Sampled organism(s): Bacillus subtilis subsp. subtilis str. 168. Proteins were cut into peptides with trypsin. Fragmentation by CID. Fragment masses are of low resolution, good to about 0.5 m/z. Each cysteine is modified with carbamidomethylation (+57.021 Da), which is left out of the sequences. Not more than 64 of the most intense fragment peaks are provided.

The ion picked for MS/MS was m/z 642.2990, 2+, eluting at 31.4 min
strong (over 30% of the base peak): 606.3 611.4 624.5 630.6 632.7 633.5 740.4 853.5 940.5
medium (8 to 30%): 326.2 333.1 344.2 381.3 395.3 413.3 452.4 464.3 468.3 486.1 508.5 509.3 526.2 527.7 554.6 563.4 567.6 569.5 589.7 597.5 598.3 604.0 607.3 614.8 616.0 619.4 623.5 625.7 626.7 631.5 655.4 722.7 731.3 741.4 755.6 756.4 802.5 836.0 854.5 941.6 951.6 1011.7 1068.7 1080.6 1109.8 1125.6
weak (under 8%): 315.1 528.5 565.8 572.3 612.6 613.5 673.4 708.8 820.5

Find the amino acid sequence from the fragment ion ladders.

Precursor m/z 642.2990, charge 2+, neutral mass 1282.583 Da.

y series, read from the C-terminus, starting from water plus a proton (19.018):
y(n) 333.1: +314.1 = a gap (could be K/Q + W, in either order)
y(n) 464.3: +131.2 = M
y(n) 611.4: +147.1 = F
y(n) 740.4: +129.0 = E
y(n) 853.5: +113.1 = L/I
y(n) 940.5: +87.0 = S
y(n) 1011.7: +71.2 = A
y(n) 1068.7: +57.0 = G
y(n) 1125.6: +56.9 = G
Spacing between the final y ion and MH+: 158.0 = a gap (could be A + S, or G + T, in either order)

b series read N-terminus first; origin at a proton (1.007):
b(n) 344.2: +343.2 = a gap, left open
b(n) 673.4: +329.2 = a gap, left open
b(n) 820.5: +147.1 = F
b(n) 951.6: +131.1 = M
b(n) 1080.6: +129.0 = E
Delta (MH+ - H2O - last b): 185.0 = a gap (could be A + N, or G + K/Q, in either order)

The steps fix [158.0]GGASLEFME[185.0], where a mass stands for residues that they leave open. Mass does not tell L from I, so L stands for either.

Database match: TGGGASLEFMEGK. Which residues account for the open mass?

The gap of 158.0 is TG, calculated 158.069.
The gap of 185.0 is GK, calculated 185.116.
The peptide's calculated mass is 1282.586 Da.

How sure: 99%
Identified fragments: 940.5 is y8+ | 633.5 is parent-H2O++ | 740.4 is y6+ | 611.4 is y5+ | 853.5 is y7+ | 464.3 is y4+ | 941.6 is y8+ isotope | 326.2 is b5-H2O+ | 1011.7 is y9+ | 563.4 is y11++ | 1080.6 is b11+ | 344.2 is b5+ | 1125.6 is y11+ | 741.4 is y6+ isotope | 854.5 is y7+ isotope | 655.4 is b8-H2O+ | 333.1 is y3+ | 802.5 is b9-H2O+ | 1068.7 is y10+ | 951.6 is b10+ | 413.3 is b6-H2O+ | 820.5 is b9+ | 315.1 is y3-H2O+ | 673.4 is b8+